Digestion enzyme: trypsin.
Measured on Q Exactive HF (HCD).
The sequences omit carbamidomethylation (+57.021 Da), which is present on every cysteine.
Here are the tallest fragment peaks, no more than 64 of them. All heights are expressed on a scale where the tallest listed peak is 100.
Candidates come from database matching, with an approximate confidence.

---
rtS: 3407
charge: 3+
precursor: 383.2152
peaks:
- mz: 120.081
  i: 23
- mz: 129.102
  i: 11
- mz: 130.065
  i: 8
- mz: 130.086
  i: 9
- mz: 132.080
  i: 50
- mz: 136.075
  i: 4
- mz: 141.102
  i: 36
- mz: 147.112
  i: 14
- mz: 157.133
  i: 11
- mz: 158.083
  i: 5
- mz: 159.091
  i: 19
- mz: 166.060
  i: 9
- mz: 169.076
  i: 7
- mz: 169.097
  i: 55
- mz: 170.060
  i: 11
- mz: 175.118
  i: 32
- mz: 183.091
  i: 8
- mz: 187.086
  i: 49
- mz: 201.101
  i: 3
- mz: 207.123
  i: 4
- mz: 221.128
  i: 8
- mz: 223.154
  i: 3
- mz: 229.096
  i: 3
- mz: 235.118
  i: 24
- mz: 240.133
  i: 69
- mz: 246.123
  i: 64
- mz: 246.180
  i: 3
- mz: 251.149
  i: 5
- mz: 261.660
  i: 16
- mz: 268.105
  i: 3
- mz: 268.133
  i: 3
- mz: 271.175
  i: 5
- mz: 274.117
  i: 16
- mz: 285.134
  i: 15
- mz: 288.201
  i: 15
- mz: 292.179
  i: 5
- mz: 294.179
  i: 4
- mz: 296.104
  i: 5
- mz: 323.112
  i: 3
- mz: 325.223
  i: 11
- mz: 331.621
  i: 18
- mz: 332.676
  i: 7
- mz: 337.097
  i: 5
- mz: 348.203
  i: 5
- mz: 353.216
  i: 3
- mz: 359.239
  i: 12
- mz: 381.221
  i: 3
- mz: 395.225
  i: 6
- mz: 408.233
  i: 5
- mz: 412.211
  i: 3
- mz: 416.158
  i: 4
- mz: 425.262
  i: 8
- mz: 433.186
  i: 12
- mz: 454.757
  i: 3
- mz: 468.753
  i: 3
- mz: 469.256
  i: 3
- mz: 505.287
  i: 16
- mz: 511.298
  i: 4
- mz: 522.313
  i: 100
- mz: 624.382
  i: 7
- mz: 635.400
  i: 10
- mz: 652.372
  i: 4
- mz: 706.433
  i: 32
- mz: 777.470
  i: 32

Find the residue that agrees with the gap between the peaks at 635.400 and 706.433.
The spacing of 71.033 matches alanine (A), whose residue mass is 71.037.

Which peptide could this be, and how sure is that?
SWPAAIPHLR [99%]

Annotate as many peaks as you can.
522.31: y4 | 240.13: internal PAA | 246.12: a2 | 777.47: y7 | 706.43: y6 | 175.12: y1 | 159.09: imm W | 274.12: b2 | 505.29: y4-NH3 | 261.66: y4++ | 288.20: y2 | 635.40: y5 | 425.26: y3 | 348.20: internal IPH | 292.18: y8+++ | 271.18: y2-NH3 | 408.23: y3-NH3 | 353.22: internal PAAI